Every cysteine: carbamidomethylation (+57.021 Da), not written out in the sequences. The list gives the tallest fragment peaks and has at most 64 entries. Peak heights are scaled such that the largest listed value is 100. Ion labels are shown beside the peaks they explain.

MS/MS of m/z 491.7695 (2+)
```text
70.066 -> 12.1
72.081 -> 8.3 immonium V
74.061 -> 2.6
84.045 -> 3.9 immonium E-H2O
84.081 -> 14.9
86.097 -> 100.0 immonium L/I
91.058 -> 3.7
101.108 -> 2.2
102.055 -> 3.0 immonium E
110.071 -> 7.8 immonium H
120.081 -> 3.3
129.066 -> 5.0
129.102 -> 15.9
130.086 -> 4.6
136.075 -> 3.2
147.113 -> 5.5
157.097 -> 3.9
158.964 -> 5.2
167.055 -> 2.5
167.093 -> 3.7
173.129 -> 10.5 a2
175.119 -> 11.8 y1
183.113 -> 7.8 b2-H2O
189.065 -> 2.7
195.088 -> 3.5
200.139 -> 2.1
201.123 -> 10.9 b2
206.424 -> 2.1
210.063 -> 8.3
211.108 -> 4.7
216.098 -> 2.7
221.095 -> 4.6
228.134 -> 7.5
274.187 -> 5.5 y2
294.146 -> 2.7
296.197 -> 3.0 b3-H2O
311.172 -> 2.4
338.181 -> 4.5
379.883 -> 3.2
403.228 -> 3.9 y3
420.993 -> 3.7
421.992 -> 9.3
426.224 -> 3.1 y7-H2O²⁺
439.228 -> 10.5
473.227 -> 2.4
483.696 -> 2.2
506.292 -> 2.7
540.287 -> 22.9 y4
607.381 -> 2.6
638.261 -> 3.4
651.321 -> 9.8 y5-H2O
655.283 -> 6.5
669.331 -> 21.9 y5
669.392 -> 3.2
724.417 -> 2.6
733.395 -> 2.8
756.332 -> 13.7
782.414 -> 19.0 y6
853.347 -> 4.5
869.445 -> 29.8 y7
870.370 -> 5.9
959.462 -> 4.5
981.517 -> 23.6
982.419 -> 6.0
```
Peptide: LSIEHEVR
Probability correct: 99%
Elemental formula: C42H71N13O14 | Bond coverage: 7 of 7 | Protein match: ABC-type dipeptide/oligopeptide/nickel transport system, permease component (NCAV_1567, A0A2K5ASW4) | Position in protein: 39-46 | Species: Candidatus Nitrosocaldus | Stretches of unproven order: none

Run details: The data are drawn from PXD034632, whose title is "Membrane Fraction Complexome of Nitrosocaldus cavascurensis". The specimen is from Candidatus Nitrosocaldus cavascurensis. Recorded for this sample: material: cell membrane fraction; medium: freshwater medium with 1 mM ammonium chloride and 1 mM pyruvate; setting: bioreactor batch culture at 68 °C, pH 7.0; extract: n-dodecyl-beta-D-maltoside solubilized membrane proteins, blue-native PAGE gel bands. Protein cleavage by trypsin. Mass spectrometer: Q Exactive HF. Processing: isotope clusters collapsed and converted to charge 1; other peaks left as measured.